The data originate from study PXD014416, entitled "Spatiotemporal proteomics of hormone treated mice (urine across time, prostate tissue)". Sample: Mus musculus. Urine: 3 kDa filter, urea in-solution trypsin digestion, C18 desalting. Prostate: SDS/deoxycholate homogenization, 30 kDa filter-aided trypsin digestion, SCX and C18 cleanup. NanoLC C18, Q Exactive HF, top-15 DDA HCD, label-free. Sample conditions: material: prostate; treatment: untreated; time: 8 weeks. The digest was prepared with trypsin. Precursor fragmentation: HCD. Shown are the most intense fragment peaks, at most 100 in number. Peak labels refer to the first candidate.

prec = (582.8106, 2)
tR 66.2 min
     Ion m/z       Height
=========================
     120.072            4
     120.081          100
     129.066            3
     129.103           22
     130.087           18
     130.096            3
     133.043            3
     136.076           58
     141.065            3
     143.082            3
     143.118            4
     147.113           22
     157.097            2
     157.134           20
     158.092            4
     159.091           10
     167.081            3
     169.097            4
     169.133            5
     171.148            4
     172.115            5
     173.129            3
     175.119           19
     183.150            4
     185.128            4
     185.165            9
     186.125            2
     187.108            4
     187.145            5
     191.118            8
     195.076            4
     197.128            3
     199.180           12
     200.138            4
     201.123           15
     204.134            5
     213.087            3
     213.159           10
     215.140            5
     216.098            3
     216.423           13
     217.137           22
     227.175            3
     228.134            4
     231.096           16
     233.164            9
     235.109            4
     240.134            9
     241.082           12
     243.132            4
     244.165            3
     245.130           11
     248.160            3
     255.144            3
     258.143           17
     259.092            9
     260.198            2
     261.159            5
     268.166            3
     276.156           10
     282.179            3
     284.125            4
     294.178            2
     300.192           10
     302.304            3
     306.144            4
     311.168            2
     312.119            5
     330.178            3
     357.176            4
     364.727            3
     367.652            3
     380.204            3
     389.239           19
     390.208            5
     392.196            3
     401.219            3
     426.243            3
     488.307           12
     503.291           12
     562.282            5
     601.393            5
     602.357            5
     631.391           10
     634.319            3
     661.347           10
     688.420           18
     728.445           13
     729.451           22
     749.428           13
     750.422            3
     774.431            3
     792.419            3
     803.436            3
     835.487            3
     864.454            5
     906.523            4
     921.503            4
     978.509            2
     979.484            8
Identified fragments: y1 +K 147.11, y2 +E 276.16, y3 +L 389.24, y4 +V 488.31, y5 +I 601.39, y6 +S 688.42, y7 +F 835.49, y8 +A 906.52, b2 +EE 259.09, y1-H2O 129.10, y1-NH3 130.09, y2-H2O 258.14, b2-H2O 241.08, b3-H2O 312.12, a2 231.10, int SIV-H2O 282.18, int SIV 300.19, int AFS 306.14, immonium F 120.08
Possible sequences:
  EEAFSIVLEK - confident, 99%
Mods: none; Monoisotopic mass: 1163.6074 Da; Precursor mass error: -0.7 ppm; Cleavages seen: 8 of 9; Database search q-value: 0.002; Protein: Mucin-2 (Fcgbpl1, E9PVG8); Location: 2068-2077; Specificity: one end was not made by the enzyme; Order not shown by the fragments: none